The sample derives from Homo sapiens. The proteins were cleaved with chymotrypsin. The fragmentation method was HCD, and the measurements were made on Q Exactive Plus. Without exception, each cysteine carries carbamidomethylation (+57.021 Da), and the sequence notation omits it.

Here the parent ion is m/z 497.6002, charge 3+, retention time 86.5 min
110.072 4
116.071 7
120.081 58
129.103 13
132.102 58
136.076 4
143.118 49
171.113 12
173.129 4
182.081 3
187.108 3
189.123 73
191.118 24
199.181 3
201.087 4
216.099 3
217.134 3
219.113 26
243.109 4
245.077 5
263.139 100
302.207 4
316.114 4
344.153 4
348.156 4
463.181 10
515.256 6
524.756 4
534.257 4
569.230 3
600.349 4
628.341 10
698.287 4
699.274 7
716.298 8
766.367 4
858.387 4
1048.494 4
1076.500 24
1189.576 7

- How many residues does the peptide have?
  It has 15 residues.

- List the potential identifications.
  FAEDVGSNKGAIIGL, probability 99%

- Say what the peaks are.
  [(120.08, "immonium F"), (132.10, "y1"), (171.11, "y2-H2O"), (189.12, "y2"), (191.12, "a2"), (201.09, "AE internal"), (219.11, "b2"), (245.08, "ED internal"), (302.21, "y3"), (316.11, "AED internal"), (348.16, "b3"), (463.18, "b4"), (1076.50, "b11"), (1189.58, "b12")]

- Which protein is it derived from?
  Amyloid-beta precursor protein (APP, P05067), residues 691 to 705.

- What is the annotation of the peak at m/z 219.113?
  The peak at m/z 219.113 is b2: the first 2 residues (FA), charge 1+.

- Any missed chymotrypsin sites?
  The count is 1, after F1.